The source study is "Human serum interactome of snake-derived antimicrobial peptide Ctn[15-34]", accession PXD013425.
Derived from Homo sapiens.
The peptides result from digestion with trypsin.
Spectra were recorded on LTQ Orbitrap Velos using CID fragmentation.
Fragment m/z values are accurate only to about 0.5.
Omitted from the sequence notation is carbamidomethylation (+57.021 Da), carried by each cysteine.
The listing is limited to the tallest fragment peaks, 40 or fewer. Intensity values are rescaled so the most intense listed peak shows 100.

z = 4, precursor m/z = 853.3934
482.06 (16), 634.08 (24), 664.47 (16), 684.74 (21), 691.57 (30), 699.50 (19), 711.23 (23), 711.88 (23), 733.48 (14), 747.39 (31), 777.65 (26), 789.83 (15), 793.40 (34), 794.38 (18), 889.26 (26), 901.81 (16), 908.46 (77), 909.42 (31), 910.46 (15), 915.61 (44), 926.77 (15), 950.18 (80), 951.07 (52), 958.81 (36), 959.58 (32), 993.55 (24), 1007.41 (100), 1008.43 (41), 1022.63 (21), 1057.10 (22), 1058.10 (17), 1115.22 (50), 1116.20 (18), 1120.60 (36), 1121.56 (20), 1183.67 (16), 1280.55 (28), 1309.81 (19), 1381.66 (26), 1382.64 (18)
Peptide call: (pyro)-QSSFKADVQAHGEGQEFSITCLVDEEEMKK - very strong
Theoretical neutral mass: 3409.5442 Da
Explained intensity: 66%
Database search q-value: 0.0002
Species: Homo sapiens
Measured neutral mass: 3409.544 Da
Order not fixed by the main ion series: Q1-D7, V8-A10, G12-E13, G14-Q15, E16-F17, E26-K30
Peaks accounted for:
482.06 16 n/a
634.08 24 n/a
664.47 16 y5
684.74 21 b13++
691.57 30 y11++
699.50 19 n/a
711.23 23 b20+++
711.88 23 n/a
733.48 14 n/a
747.39 31 b7
777.65 26 b15++
789.83 15 n/a
793.40 34 y6
794.38 18 y6 isotope
889.26 26 n/a
901.81 16 n/a
908.46 77 y7
909.42 31 y7 isotope
910.46 15 n/a
915.61 44 b17++
926.77 15 n/a
950.18 80 n/a
951.07 52 n/a
958.81 36 b18++
959.58 32 n/a
993.55 24 y16++ or y26+++
1007.41 100 y8
1008.43 41 y8 isotope
1022.63 21 n/a
1057.10 22 b20-H2O++
1058.10 17 n/a
1115.22 50 y19++
1116.20 18 n/a
1120.60 36 y9
1121.56 20 y9 isotope
1183.67 16 y20++
1280.55 28 y10
1309.81 19 b24++
1381.66 26 y11
1382.64 18 y11 isotope